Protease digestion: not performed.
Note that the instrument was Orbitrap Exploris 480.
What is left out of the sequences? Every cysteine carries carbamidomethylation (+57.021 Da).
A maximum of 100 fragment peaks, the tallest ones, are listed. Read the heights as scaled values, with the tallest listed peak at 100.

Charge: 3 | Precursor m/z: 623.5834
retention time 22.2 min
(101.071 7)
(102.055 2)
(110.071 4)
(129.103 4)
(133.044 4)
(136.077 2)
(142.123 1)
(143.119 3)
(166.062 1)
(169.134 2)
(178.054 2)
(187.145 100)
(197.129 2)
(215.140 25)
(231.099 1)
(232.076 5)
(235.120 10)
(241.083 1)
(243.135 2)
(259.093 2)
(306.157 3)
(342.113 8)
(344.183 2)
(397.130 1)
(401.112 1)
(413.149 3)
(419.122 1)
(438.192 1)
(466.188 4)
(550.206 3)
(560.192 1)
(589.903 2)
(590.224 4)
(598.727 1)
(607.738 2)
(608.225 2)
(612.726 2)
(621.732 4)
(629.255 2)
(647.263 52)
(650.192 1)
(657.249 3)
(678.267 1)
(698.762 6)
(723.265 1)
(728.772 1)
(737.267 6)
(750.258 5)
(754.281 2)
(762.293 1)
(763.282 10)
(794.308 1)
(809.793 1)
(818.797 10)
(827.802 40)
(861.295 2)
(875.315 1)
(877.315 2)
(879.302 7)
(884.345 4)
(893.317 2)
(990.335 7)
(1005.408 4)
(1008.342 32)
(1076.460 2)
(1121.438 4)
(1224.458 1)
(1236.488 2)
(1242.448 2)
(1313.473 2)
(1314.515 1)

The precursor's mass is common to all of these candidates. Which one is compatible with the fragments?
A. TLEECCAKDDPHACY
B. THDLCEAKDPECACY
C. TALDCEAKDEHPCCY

Option A, TLEECCAKDDPHACY. Matched b and y ions per candidate: 15 for A, 4 for B and 3 for C.

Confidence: 0.99
Fragment ions:
imm. E 102.06
imm. H 110.07
imm. C(cam) 133.04
imm. Y 136.08
a2 187.15
b2-18 197.13
b2 215.14
int. EE-28 231.10
int. CA 232.08
int. PH 235.12
int. EE-18 241.08
int. LE 243.14
int. EE 259.09
int. PHA 306.16
y2 342.11
b3 344.18
int. EEC-18 401.11
y3 413.15
int. EEC 419.12
int. PHAC 466.19
y4 550.21
y14^3 589.90
y5 647.26
y11^2 698.76
y12-18^2 754.28
y6 762.29
y12^2 763.28
y13-18^2 818.80
y13^2 827.80
y7 877.32
y14^2 884.35
y8 1005.41
y9 1076.46
y10 1236.49